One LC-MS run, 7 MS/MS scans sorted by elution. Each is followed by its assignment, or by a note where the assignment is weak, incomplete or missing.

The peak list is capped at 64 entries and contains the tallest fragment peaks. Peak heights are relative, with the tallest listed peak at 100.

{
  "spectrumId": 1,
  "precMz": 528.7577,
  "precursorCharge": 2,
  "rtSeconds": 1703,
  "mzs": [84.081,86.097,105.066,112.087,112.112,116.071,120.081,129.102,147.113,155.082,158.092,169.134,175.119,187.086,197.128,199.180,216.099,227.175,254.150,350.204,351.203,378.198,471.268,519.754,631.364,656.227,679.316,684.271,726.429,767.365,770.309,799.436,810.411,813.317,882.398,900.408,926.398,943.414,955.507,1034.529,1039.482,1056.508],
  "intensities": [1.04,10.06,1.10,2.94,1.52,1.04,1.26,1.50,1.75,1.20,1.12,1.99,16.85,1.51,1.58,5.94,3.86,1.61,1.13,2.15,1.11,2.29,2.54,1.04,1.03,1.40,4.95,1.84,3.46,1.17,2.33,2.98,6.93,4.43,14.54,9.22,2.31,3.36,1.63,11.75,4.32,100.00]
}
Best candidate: LLEFQNDR plus a sodium ion in place of a proton (+21.982 Da), site not determined (fairly confident, 90%)
Observed mass: 1055.501 Da
Annotation: y1 +R at 175.119 | y5 at 679.316 | b2 +LL at 227.175 | b3 +E[Cation:Na] at 378.198 | b6 +FQN at 767.365 | b7 +D at 882.398 | y1-NH3 at 158.092 | y6-NH3 at 813.317 | y7-NH3 at 926.398 | a2 at 199.180 | a3 at 350.204 | precursor-H2O^2 at 519.754 | precursor at 1056.508 | immonium L/I at 86.097 | immonium R-NH3 at 112.087 | immonium F at 120.081

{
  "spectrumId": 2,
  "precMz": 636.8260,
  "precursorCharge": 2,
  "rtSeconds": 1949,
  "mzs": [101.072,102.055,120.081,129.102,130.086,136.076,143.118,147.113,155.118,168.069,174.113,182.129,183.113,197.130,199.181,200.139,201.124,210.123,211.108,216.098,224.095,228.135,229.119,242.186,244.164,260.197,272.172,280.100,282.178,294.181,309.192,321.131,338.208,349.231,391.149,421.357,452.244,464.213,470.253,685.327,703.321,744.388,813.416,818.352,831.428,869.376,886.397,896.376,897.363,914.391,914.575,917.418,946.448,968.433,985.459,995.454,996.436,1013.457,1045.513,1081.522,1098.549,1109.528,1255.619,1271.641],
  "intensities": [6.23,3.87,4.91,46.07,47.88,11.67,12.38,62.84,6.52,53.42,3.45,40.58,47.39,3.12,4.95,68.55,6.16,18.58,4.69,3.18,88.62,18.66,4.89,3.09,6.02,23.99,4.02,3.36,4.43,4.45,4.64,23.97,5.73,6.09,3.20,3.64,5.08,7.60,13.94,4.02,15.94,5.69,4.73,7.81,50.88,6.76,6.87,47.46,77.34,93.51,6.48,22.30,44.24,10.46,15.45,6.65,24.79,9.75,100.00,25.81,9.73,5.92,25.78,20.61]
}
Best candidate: QVVDSAYEVIK with a sodium ion in place of a proton (+21.982 Da) (unlocalised) (fairly confident, 90%)
Observed mass: 1271.637 Da
Annotation: y1 +K at 147.113 | y2 +I at 260.197 | y6 at 744.388 | y7 +S at 831.428 | y8 +D at 946.448 | y9 +V at 1045.513 | b2 +QV at 228.135 | b8 at 914.391 | b9 +V at 1013.457 | y1-H2O at 129.102 | y1-NH3 at 130.086 | y2-H2O at 242.186 | y7-H2O at 813.416 | b2-H2O at 210.123 | b2-NH3 at 211.108 | b3-H2O at 309.192 | b8-H2O at 896.376 | b8-NH3 at 897.363 | b9-H2O at 995.454 | b9-NH3 at 996.436 | b10-NH3 at 1109.528 | a1 at 101.072 | a2 at 200.139 | a8 at 886.397 | a9 at 985.459 | immonium Y at 136.076

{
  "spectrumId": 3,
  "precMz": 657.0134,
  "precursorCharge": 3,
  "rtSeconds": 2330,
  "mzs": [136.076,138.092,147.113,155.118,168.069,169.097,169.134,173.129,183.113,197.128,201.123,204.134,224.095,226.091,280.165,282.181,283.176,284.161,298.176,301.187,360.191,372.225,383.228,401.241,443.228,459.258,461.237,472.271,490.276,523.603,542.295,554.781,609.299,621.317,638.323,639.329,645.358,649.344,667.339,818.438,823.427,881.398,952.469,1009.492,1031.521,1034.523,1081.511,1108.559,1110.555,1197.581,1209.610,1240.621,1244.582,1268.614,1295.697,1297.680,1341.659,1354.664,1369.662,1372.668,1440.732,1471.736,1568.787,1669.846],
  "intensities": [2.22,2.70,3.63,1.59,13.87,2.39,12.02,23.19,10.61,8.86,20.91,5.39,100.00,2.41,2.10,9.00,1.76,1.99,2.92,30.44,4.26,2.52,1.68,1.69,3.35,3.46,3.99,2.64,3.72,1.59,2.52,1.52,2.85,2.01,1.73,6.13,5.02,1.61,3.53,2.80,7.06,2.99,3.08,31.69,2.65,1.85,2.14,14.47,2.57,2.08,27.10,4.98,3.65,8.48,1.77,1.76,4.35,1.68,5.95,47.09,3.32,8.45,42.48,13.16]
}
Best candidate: VTVTPVYTVGEGVSVSAPGK, carrying a sodium ion in place of a proton (+21.982 Da) at an undetermined site (fairly confident, 90%)
Observed mass: 1968.018 Da
Annotation: y1 +K at 147.113 | y2 +G at 204.134 | y3 +P at 301.187 | y4 +A at 372.225 | y5 +S at 459.258 | y7 +SV at 645.358 | y10 +E[Cation:Na]GV at 952.469 | y11 +G at 1009.492 | y12 +V at 1108.559 | y12^2 at 554.781 | y13 +T at 1209.610 | y14 +Y at 1372.668 | y15 +V at 1471.736 | y16 +P at 1568.787 | y17 +T at 1669.846 | b2 +VT at 201.123 | b4 +VT at 401.241 | y3-H2O at 283.176 | y3-NH3 at 284.161 | y14-H2O at 1354.664 | b2-H2O at 183.113 | b3-H2O at 282.181 | b4-H2O at 383.228 | a2 at 173.129 | internal AP at 169.097 | internal PV-CO at 169.134 | internal PV at 197.128 | internal VTP-H2O at 280.165 | internal VTP at 298.176 | internal PVY at 360.191 | internal TPVY at 461.237 | immonium Y at 136.076

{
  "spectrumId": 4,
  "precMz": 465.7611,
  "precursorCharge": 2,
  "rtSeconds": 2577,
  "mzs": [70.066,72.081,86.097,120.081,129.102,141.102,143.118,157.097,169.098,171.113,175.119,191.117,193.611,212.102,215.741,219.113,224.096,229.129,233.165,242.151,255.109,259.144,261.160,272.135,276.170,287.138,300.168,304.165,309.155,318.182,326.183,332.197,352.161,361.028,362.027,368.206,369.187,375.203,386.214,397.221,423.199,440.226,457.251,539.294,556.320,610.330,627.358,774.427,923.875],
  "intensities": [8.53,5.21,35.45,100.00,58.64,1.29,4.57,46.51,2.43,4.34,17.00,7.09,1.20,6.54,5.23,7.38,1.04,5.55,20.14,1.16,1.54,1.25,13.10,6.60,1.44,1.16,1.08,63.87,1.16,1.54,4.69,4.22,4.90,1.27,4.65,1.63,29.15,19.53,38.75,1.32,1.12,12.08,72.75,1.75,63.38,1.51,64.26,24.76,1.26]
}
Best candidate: [Carbamyl]-LFAVAPNR (fairly confident, 90%)
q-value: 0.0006; Observed mass: 929.508 Da; Order not fixed by the main ion series: P6-N7
Annotation: y1 +R at 175.119 | y3 +PN at 386.214 | y4 +A at 457.251 | y4^2 at 229.129 | y5 +V at 556.320 | y6 +A at 627.358 | y7 +F at 774.427 | b1 +[Carbamyl]-L at 157.097 | b2 +F at 304.165 | b3 +A at 375.203 | y2-NH3 at 272.135 | y3-H2O at 368.206 | y3-NH3 at 369.187 | y4-NH3 at 440.226 | y5-NH3 at 539.294 | y6-NH3 at 610.330 | a1 at 129.102 | a2 at 276.170 | internal AP-CO at 141.102 | internal AV-CO at 143.118 | internal AP at 169.098 | internal AV at 171.113 | internal FA-CO at 191.117 | internal PN at 212.102 | internal FA at 219.113 | internal AVA at 242.151 | internal FAV at 318.182 | immonium P at 70.066 | immonium V at 72.081 | immonium L/I at 86.097 | immonium F at 120.081

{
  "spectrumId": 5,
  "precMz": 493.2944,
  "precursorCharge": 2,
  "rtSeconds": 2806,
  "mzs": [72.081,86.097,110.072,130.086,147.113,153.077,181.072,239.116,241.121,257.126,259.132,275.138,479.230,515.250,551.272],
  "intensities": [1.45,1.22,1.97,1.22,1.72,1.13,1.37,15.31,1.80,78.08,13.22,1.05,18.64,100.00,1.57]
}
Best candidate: [Carbamyl]-HLFSVLVK (doubtful, 35%)
Observed mass: 984.574 Da
Annotation: y1 +K at 147.113 | b1 +[Carbamyl]-H at 181.072 | y1-NH3 at 130.086 | a1 at 153.077 | immonium V at 72.081 | immonium L/I at 86.097 | immonium H at 110.072

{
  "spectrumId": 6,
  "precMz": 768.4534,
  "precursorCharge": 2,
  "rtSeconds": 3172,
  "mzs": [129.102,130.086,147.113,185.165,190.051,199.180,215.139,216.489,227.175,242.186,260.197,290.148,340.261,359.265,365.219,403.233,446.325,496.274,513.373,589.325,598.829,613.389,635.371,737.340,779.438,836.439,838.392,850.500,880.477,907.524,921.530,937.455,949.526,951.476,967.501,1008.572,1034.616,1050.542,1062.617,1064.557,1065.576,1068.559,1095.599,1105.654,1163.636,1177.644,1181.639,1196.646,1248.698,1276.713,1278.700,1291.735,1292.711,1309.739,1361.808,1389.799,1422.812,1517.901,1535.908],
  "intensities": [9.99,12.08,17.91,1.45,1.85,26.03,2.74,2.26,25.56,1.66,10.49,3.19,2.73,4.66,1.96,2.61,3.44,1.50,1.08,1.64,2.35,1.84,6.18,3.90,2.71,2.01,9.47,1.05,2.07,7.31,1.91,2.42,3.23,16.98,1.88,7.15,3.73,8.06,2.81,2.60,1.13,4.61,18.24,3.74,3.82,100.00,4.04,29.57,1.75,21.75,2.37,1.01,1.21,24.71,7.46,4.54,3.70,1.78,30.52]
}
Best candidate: none found
Observed mass: 1534.892 Da

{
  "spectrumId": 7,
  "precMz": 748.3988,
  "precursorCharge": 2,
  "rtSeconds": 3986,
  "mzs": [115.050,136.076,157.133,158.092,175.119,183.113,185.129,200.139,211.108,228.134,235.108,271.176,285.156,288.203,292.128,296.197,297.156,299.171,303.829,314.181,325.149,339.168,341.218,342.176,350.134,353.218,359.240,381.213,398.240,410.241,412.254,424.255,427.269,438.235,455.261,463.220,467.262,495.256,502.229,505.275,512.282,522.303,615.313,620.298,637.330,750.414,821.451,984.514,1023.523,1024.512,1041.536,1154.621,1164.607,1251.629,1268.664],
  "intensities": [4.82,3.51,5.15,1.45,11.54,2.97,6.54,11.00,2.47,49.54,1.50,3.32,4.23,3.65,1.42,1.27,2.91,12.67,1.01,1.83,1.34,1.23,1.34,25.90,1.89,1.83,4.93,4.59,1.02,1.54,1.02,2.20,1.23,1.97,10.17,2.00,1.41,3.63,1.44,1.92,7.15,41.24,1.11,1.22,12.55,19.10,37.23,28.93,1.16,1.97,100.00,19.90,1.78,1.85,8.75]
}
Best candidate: [Carbamyl]-ALNLGYALDYALR (leaning, 75%)
Observed mass: 1494.783 Da
Annotation: y1 +R at 175.119 | y2 +L at 288.203 | y3 +A at 359.240 | y4 +Y at 522.303 | y5 +D at 637.330 | y6 +L at 750.414 | y7 +A at 821.451 | y8 +Y at 984.514 | y9 +G at 1041.536 | y10 +L at 1154.621 | y11 +N at 1268.664 | b1 +[Carbamyl]-A at 115.050 | b2 +L at 228.134 | b3 +N at 342.176 | b4 +L at 455.261 | b5 +G at 512.282 | y1-NH3 at 158.092 | y2-NH3 at 271.176 | y4-NH3 at 505.275 | y5-NH3 at 620.298 | y9-H2O at 1023.523 | y9-NH3 at 1024.512 | y11-NH3 at 1251.629 | b3-NH3 at 325.149 | b4-NH3 at 438.235 | b5-NH3 at 495.256 | a2 at 200.139 | a3 at 314.181 | a4 at 427.269 | internal AL-CO at 157.133 | internal AL at 185.129 | internal YA at 235.108 | internal NLG at 285.156 | internal GYA at 292.128 | internal LNL at 341.218 | internal DYA at 350.134 | internal LNLG at 398.240 | internal YALD at 463.220 | immonium Y at 136.076

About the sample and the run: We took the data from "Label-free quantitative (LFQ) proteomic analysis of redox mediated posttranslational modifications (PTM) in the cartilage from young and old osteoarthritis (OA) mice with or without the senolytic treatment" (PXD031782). Origin (species): Mus musculus. The study asks whether intra-articular senolytic treatment (UBX0101, a p53/MDM2 interaction inhibitor) changes oxidative post-translational modifications (advanced glycation and lipoxidation end products) and protein abundance in knee joint cartilage of young and aged mice with surgically induced osteoarthritis. Young (10 week) and aged (19 month) male mice received anterior cruciate ligament transection and then vehicle or UBX0101 injections, and cartilage proteins were analysed by label-free proteomics. Sample conditions: strain: C57BL/6; material: knee joint cartilage; health: osteoarthritis (anterior cruciate ligament transection). Proteolysis was carried out with trypsin. MS used: Q Exactive HF.